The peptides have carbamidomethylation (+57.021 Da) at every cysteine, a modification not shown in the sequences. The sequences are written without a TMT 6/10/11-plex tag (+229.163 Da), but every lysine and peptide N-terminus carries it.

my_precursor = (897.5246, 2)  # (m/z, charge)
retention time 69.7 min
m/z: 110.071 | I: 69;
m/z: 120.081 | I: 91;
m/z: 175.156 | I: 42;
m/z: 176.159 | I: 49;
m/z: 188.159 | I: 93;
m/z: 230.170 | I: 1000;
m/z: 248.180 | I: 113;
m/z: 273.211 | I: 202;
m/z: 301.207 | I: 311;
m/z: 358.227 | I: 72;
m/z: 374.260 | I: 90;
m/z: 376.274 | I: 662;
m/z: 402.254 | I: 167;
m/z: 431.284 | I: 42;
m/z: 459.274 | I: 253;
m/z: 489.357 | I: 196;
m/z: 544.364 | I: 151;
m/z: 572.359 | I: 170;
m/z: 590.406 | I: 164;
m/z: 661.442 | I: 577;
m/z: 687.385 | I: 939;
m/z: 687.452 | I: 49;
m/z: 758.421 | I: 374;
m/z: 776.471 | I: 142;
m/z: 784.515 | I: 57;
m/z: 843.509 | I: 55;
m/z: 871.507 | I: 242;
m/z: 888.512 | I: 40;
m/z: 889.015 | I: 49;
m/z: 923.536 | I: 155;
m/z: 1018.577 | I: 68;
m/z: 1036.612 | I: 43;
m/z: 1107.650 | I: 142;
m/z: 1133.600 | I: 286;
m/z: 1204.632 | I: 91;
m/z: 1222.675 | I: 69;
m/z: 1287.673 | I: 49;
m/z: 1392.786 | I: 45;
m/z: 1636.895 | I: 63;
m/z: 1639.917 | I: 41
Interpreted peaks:
y1	376.274
y2	489.357
y3	590.406
y4	661.442
y5	776.471
y6	923.536
y7	1036.612
y8	1107.650
y9	1222.675
y11	1392.786
b1	301.207
b2	402.254
b3	459.274
b4	572.359
b5	687.385
b6	758.421
b7	871.507
b8	1018.577
b9	1133.600
b10	1204.632
b11-H2O	1287.673
a1	273.211
a2	374.260
a3	431.284
a4	544.364
a7	843.509
p-H2O 2+	888.512
p-NH3 2+	889.015
imm(F)	120.081
cleaved tag	230.170
Proposed sequence: ATGLDALFDATIK
Chance of being right: 99%
Not ruled out: none found
Molecular formula: C76[13C]8H138N16[15N]2O24
Calculated monoisotopic mass: 1793.0340 Da
Precursor mass error: +0.3 ppm
Matched intensity: 91%
Observed mass: 1793.035 Da

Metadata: Cleaved with trypsin.